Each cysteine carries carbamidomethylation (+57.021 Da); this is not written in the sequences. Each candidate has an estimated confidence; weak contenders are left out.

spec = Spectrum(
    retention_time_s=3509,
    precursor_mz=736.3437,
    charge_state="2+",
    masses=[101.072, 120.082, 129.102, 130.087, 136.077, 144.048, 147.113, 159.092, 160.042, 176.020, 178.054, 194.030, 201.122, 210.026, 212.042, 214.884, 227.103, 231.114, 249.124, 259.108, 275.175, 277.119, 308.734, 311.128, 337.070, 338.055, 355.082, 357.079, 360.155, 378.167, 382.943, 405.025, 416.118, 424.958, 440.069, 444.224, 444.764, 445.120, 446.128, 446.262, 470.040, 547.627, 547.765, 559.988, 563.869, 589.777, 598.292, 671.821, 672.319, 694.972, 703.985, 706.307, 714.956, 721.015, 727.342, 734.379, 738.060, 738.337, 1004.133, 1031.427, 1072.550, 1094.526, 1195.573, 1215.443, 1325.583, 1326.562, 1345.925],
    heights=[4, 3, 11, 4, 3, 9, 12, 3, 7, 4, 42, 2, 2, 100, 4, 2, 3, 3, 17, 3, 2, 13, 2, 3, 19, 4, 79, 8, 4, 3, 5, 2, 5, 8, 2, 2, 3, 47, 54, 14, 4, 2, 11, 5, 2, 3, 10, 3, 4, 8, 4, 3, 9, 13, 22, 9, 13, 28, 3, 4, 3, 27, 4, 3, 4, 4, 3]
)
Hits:
1. EFTPEVQASWQK with a sodium ion in place of a proton (+21.982 Da) (unlocalised) (toss-up)
Annotated peaks: imm(Q) 101.07, imm(F) 120.08, y(1)-H2O 129.10, y(1)-NH3 130.09, y(1) 147.11, imm(W) 159.09, a(2) 249.12, b(2)-H2O 259.11, y(2) 275.18, b(2) 277.12, b(3)-H2O 360.16, b(3) 378.17, y(3)-NH3 444.22, y(9)²⁺ 547.77, y(10)-NH3²⁺ 589.78, y(10)²⁺ 598.29, y(11)²⁺ 671.82, y(11)²⁺ iso1 672.32, precursor-H2O²⁺ 727.34, y(9) 1094.53, y(10) 1195.57, b(11) 1325.58

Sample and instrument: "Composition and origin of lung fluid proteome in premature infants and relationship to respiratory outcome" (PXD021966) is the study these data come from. Material from Homo sapiens was analysed. Proteins were digested with trypsin. Instrument: Q Exactive (fragmentation by HCD).